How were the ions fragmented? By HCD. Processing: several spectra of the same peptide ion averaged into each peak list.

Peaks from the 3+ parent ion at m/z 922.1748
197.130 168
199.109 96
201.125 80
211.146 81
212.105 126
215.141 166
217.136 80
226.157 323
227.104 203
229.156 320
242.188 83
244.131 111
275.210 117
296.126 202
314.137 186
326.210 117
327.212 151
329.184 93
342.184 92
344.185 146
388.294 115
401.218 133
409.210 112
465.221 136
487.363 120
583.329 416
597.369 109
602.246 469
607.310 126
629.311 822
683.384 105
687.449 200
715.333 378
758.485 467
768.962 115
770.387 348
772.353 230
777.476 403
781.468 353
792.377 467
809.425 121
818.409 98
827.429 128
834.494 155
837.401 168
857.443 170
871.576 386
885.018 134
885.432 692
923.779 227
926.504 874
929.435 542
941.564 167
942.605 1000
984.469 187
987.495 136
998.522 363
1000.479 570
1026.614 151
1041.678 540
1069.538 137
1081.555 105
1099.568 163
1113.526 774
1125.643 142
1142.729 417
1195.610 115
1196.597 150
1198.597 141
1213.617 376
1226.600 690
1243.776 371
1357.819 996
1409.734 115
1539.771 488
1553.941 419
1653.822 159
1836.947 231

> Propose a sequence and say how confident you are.
C(pyrocam)PKAC(cam)IGIITNPVNTTVAIAAEVLKK (0.99)

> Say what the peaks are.
275.210 (y2), 327.212 (int. AIAA), 329.184 (int. ITN), 388.294 (y3), 487.363 (y4), 687.449 (y6), 758.485 (y7), 768.962 (y15-NH3^2), 777.476 (y15^2), 834.494 (y16^2), 871.576 (y8), 885.018 (y17^2), 941.564 (y18^2), 942.605 (y9), 1026.614 (y20^2), 1041.678 (y10), 1142.729 (y11), 1243.776 (y12), 1357.819 (y13), 1553.941 (y15)

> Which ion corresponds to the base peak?
The signal at m/z 942.605 is annotated y9: the last 9 residues (AIAAEVLKK), charge 1+.

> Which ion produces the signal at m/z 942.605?
It is y9 at m/z 942.605: the last 9 residues (AIAAEVLKK), charge 1+.